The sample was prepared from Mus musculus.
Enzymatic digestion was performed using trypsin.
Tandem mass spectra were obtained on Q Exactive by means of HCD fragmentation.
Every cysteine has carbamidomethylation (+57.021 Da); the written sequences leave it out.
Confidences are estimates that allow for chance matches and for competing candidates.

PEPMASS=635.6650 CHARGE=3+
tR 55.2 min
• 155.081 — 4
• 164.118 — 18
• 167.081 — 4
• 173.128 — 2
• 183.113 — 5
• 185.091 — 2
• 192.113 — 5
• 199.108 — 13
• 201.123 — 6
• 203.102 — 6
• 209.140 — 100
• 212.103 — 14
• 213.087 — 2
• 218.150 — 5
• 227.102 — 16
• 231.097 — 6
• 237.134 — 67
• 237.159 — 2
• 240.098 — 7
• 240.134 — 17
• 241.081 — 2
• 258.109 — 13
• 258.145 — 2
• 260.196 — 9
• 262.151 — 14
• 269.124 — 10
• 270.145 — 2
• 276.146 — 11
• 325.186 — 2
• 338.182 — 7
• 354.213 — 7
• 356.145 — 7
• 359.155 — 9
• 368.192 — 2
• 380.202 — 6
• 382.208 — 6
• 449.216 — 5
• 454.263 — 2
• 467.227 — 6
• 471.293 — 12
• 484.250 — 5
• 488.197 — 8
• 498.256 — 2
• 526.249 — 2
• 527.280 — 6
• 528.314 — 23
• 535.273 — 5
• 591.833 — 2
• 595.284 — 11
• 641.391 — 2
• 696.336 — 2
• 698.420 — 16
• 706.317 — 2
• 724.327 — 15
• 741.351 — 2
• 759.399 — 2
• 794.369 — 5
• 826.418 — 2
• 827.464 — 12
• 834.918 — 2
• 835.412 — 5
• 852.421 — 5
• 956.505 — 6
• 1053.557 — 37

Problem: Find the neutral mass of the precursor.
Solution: 1903.973 Da; that is (m/z − 1.00728) times 3.

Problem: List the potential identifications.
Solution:
1. HVTEQEKPEEGLGPNIK: 99%

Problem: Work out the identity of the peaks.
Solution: 155.08 = int. GP, 173.13 = int. VT-CO, 183.11 = int. VT-H2O, 199.11 = int. PE-CO, 201.12 = int. VT, 203.10 = int. TE-CO, 209.14 = a2, 212.10 = int. PN, 213.09 = int. TE-H2O, 227.10 = int. PE, 231.10 = int. TE, 237.13 = b2, 240.10 = int. EQ-H2O, 240.13 = int. EK-H2O, 258.11 = int. EQ, 258.15 = int. EK, 260.20 = y2, 269.12 = int. GPN, 325.19 = int. PNI, 338.18 = b3, 356.15 = int. PEE, 359.16 = int. TEQ, 382.21 = int. LGPN, 449.22 = b4-H2O, 454.26 = y4-NH3, 467.23 = b4, 471.29 = y4, 488.20 = int. TEQE, 526.25 = int. PEEGL, 527.28 = y10^2+, 528.31 = y5, 595.28 = b5, 696.34 = a6, 698.42 = y7, 706.32 = b6-H2O, 724.33 = b6, 826.42 = y15-NH3^2+, 827.46 = y8, 834.92 = y15^2+, 852.42 = b7, 956.51 = y9, 1053.56 = y10